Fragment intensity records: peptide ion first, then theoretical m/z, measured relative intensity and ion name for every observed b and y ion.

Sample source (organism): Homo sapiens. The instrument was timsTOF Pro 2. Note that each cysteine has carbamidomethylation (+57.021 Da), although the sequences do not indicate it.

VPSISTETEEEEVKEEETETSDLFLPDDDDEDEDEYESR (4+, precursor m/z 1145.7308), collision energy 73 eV
<pre>
262.1510/351 [y2]
284.1605/200 [b3]
342.1534/77 [y5^2]
391.1936/177 [y3]
397.2445/190 [b4]
464.1881/190 [y7^2]
484.2766/169 [b5]
554.2569/686 [y4]
585.3243/279 [b6]
683.2995/374 [y5]
701.2499/143 [y11^2]
714.3668/161 [b7]
798.3264/338 [y6]
815.4146/246 [b8]
844.3990/159 [b15^2]
864.8032/999 [y14^2]
908.9203/300 [b16^2]
921.3452/341 [y15^2]
927.3690/300 [y7]
944.4571/192 [b9]
973.4417/536 [b17^2]
994.8795/133 [y16^2]
1023.9655/154 [b18^2]
1042.3960/353 [y8]
1051.4215/125 [y17^2]
1073.4998/100 [b10]
1088.4868/23 [b19^2]
1139.0106/54 [b20^2]
1171.4386/284 [y9]
1202.5424/300 [b11]
1240.0402/256 [b22^2]
1286.4655/131 [y10]
1296.5822/159 [b23^2]
1331.5848/133 [b12]
1370.1163/300 [b24^2]
1401.4924/197 [y11]
1426.6584/256 [b25^2]
1430.6533/51 [b13]
1516.5194/133 [y12]
1631.5464/125 [y13]
1728.5991/471 [y14]
1754.2081/151 [y29^2]
1841.6832/128 [y15]
1945.8761/54 [b17]
1988.7516/26 [y16]
</pre>

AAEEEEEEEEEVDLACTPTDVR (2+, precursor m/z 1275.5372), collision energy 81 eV
<pre>
272.1241/718 [b3]
274.1874/621 [y2]
530.2093/437 [b5]
587.3148/466 [y5]
659.2519/718 [b6]
688.3624/621 [y6]
788.2945/621 [b7]
848.3931/543 [y7]
917.3370/495 [b8]
919.4302/999 [y8]
1032.5143/310 [y9]
1046.3796/398 [b9]
1147.5413/417 [y10]
1175.4222/184 [b10]
1246.6096/107 [y11]
1304.4648/378 [b11]
1403.5332/611 [b12]
1504.6948/534 [y13]
1631.6443/204 [b14]
1633.7374/194 [y14]
1702.6814/87 [b15]
1762.7800/233 [y15]
1862.7120/320 [b16]
</pre>

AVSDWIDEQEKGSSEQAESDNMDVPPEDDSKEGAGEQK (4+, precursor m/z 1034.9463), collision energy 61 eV
<pre>
258.1448/376 [b3]
373.1718/72 [b4]
404.2140/623 [y3]
461.2354/496 [y4]
532.2726/488 [y5]
559.2511/352 [b5]
589.2940/551 [y6]
672.3351/791 [b6]
679.8148/791 [b12^2]
695.3101/543 [y13^2]
718.3366/376 [y7]
723.3308/679 [b13^2]
743.8364/999 [y14^2]
766.8468/416 [b14^2]
787.3621/376 [b7]
793.3707/663 [y15^2]
846.4316/424 [y8]
850.8841/344 [y16^2]
895.3974/320 [b16^2]
916.4044/815 [y17^2]
916.4047/192 [b8]
930.9160/168 [b17^2]
933.4636/360 [y9]
973.4258/967 [y18^2]
995.4373/480 [b18^2]
1030.9393/743 [y19^2]
1038.9532/639 [b19^2]
1044.4633/512 [b9]
1048.4906/488 [y10]
1074.4553/496 [y20^2]
1138.9766/408 [y21^2]
1153.4882/368 [b21^2]
1163.5175/256 [y11]
1173.5059/471 [b10]
1174.4951/336 [y22^2]
1276.5219/200 [b23^2]
1292.5601/559 [y12]
1326.0562/512 [b24^2]
1389.6128/352 [y13]
1423.1089/695 [b26^2]
1445.6543/360 [b13]
1486.6656/416 [y14]
1487.6301/839 [b27^2]
1532.6864/152 [b14]
1545.1437/424 [b28^2]
1611.1865/328 [y30^2]
1661.7289/431 [b15]
1700.7610/184 [y16]
1789.7875/152 [b16]
1860.8246/72 [b17]
1989.8672/200 [b18]
</pre>

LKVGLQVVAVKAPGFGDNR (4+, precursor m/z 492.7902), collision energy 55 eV
<pre>
289.1619/241 [y2]
398.2762/494 [b4]
481.2462/999 [y9^2]
665.3002/329 [y6]
738.4872/143 [b7]
762.3529/571 [y7]
</pre>

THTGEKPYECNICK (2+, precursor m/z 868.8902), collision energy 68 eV
<pre>
239.1139/666 [b2]
307.1435/693 [y2]
340.1616/999 [b3]
654.3206/533 [b6]
914.4366/293 [b8]
1043.4792/626 [b9]
1083.4598/799 [y8]
1203.5099/133 [b10]
1430.6368/173 [b12]
1498.6665/506 [y12]
1590.6675/493 [b13]
</pre>

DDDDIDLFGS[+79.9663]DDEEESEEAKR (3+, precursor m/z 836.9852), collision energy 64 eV
<pre>
231.0612/500 [b2]
303.2139/226 [y2]
346.0881/999 [b3]
374.2510/157 [y3]
461.1151/450 [b4]
503.2936/202 [y4]
574.1991/166 [b5]
611.2651/140 [y10^2]
632.3362/439 [y5]
668.7786/157 [y11^2]
689.2261/131 [b6]
719.3682/235 [y6]
752.2778/204 [y12^2]
780.7885/244 [y13^2]
802.3101/44 [b7]
848.4108/148 [y7]
854.3227/195 [y14^2]
910.8647/144 [y15^2]
949.3785/95 [b8]
968.3782/135 [y16^2]
977.4534/160 [y8]
1006.4000/93 [b9]
1024.9203/113 [y17^2]
1082.4337/186 [y18^2]
1106.4960/60 [y9]
1139.9471/53 [y19^2]
1221.5229/80 [y10]
1336.5499/20 [y11]
1503.5482/144 [y12]
1560.5697/102 [y13]
</pre>